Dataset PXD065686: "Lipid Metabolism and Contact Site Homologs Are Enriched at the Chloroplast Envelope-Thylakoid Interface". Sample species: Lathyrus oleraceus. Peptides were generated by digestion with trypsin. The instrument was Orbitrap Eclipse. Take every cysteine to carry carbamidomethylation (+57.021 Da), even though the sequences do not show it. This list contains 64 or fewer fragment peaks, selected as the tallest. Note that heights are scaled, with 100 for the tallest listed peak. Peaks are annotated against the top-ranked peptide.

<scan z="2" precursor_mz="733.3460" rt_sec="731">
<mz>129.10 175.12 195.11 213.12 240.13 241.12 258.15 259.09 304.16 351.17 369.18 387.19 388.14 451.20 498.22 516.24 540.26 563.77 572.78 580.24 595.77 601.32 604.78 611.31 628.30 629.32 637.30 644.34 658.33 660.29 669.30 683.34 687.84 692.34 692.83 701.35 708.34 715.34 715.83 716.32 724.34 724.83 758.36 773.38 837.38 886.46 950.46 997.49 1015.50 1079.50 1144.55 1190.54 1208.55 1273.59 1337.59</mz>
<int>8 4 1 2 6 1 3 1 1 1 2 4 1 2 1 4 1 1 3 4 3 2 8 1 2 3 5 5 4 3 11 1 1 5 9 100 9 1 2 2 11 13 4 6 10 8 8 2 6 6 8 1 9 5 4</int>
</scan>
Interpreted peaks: {"y1+ +R": 175.12, "y2+ +E": 304.16, "y3+ +M[Oxidation]": 451.20, "y4+ +E": 580.24, "y5+ +K": 708.34, "y6+ +E": 837.38, "y7+ +L": 950.46, "y8+ +E": 1079.50, "y8++": 540.26, "y9+ +E": 1208.55, "y9++": 604.78, "y10+ +E": 1337.59, "y10++": 669.30, "b2+ +KE": 258.15, "b3+ +E": 387.19, "b4+ +E": 516.24, "b5+ +L": 629.32, "b6+ +E": 758.36, "b7+ +K": 886.46, "b8+ +E": 1015.50, "y5-CH4SO+": 644.34, "y6-CH4SO+": 773.38, "y9-CH4SO+": 1144.55, "y9-H2O+": 1190.54, "y9-CH4SO++": 572.78, "y9-H2O++": 595.77, "y10-CH4SO+": 1273.59, "y10-CH4SO++": 637.30, "y10-H2O++": 660.29, "b2-H2O+": 240.13, "b2-NH3+": 241.12, "b3-H2O+": 369.18, "b4-H2O+": 498.22, "b5-H2O+": 611.31, "b8-H2O+": 997.49, "a5+": 601.32, "precursor-CH4SO++": 701.35, "precursor-H2O++": 724.34, "precursor-NH3++": 724.83, "internal EE": 259.09, "internal EEE": 388.14}
Putative IDs:
- KEEELEKEM[Oxidation]ER 0.99
Elemental formula: C59H100N16O25S; Precursor error: +0.6 ppm; Bonds covered: 10 of 10; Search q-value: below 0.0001; Stretches of unproven order: none